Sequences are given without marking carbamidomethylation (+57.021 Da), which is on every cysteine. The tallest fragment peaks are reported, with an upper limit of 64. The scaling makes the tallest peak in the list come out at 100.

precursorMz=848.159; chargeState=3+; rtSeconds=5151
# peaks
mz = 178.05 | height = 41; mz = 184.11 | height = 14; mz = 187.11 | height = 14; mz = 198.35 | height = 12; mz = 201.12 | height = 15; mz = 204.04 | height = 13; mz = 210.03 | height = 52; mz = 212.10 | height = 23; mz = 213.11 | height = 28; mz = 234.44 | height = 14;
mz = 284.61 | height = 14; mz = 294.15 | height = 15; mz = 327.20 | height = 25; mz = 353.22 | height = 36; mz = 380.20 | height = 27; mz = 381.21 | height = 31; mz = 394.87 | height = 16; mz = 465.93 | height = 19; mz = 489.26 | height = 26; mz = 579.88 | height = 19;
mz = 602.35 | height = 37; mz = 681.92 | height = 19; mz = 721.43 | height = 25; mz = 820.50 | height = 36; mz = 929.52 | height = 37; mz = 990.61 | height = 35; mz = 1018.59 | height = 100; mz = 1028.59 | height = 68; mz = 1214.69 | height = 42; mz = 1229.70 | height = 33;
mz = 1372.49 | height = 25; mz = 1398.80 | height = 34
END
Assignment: LN(-nh3)GIALRVPTPNVSVVDLVINVEK [35%]
Peak identities:
| m/z | ion |
|---|---|
| 184.11 | int PN-CO |
| 187.11 | int VS |
| 212.10 | int PN |
| 327.20 | int VIN |
| 353.22 | a4 |
| 381.21 | b4 |
| 489.26 | y4 |
| 602.35 | y5 |
| 721.43 | b7 |
| 820.50 | b8 |
| 929.52 | y8 |
| 990.61 | a10 |
| 1018.59 | b10 |
| 1028.59 | y9 |
| 1214.69 | y11 |
| 1229.70 | b12 |

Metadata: The specimen is from Arabidopsis thaliana. Sample conditions: strain: Col-0; material: seedlings; time: 2 weeks old. Enzymatic digestion was performed using trypsin. Run on Q Exactive, fragmented with HCD.